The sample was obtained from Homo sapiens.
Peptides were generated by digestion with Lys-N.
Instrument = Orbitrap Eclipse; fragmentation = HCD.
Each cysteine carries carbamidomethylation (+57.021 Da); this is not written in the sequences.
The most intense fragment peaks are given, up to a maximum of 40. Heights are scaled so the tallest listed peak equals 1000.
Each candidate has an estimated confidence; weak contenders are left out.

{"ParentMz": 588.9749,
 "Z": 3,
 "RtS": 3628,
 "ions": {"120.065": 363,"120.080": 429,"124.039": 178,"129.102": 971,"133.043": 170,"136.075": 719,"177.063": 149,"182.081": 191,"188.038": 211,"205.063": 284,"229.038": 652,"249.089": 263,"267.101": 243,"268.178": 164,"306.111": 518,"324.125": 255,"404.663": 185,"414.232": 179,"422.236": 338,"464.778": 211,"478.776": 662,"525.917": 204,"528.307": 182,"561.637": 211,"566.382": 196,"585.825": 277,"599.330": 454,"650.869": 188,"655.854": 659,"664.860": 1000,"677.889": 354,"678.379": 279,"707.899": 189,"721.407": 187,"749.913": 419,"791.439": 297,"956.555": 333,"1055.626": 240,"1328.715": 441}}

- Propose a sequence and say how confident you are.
  KQDRTLTIVDTGIGM[Oxidation]T (confidence 99%)

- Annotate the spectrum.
  y1 = 120.065; b2-18(2+) = 120.080; internal GM[Oxidation] = 205.063; y2-18 = 249.089; y2 = 267.101; y3-18 = 306.111; y3 = 324.125; b7(2+) = 422.236; b8(2+) = 478.776; b9(2+) = 528.307; b10(2+) = 585.825; b12-18(2+) = 655.854; b12(2+) = 664.860; b13(2+) = 721.407; b14(2+) = 749.913; b8 = 956.555; b9 = 1055.626; b12 = 1328.715

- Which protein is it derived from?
  Putative heat shock protein HSP 90-alpha A4 (HSP90AA4P, Q58FG1), residues 24 to 39; number of other genes with the same peptide: 1.